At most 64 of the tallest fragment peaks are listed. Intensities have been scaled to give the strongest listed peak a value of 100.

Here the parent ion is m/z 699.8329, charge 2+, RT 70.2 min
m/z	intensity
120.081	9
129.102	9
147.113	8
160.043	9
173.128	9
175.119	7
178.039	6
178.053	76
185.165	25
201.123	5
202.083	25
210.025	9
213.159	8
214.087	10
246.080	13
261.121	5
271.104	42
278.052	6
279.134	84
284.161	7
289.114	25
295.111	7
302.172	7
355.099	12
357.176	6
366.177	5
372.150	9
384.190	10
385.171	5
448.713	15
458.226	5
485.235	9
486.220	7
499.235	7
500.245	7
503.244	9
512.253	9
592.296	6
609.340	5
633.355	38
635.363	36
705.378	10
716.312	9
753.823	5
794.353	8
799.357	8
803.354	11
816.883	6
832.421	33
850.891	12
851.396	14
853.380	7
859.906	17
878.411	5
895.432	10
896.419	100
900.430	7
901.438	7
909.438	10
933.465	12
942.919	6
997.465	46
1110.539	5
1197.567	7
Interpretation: SNSITPGTEFM[+15.9949]AK
Match probability: 0.99
Lower-ranked matches: -
Modifications: oxidation on M11 | Precursor error: +1.1 ppm | Share of listed intensity explained: 45% | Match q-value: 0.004 | Observed mass: 1397.651 Da | Peptide ends: one end was not made by the enzyme
Identified fragments:
mz,ion
120.081,F immonium
129.102,y1-H2O+
147.113,y1+
201.123,y2-NH3+
202.083,b2+
261.121,a3+
271.104,b3-H2O+
284.161,internal SIT-H2O
289.114,b3+
302.172,internal SIT
357.176,internal TPGT
384.190,b4-H2O+
385.171,b4-NH3+
448.713,y8++
485.235,b5-H2O+
486.220,b5-NH3+
499.235,y9++
503.244,b5+
512.253,y4+
799.357,y7+
832.421,y8-CH4SO+
878.411,y8-H2O+
896.419,y8+
933.465,y9-CH4SO+
997.465,y9+
1110.539,y10+
1197.567,y11+

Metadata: This sample is of Saccharomyces cerevisiae origin. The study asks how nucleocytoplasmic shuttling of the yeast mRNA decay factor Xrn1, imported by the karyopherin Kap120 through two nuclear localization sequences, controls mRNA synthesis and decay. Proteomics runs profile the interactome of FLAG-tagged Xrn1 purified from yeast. FLAG-tagged Xrn1 interactome affinity purified from yeast, separated by SDS-PAGE, in-gel trypsin digestion, LC-MS/MS on Q Exactive. Sample conditions: treatment: anti-FLAG pull-down (bait Xrn1-FLAG); extract: SDS-PAGE in-gel tryptic digest. Peptides were generated by digestion with trypsin. Spectra were recorded on Q Exactive using HCD fragmentation.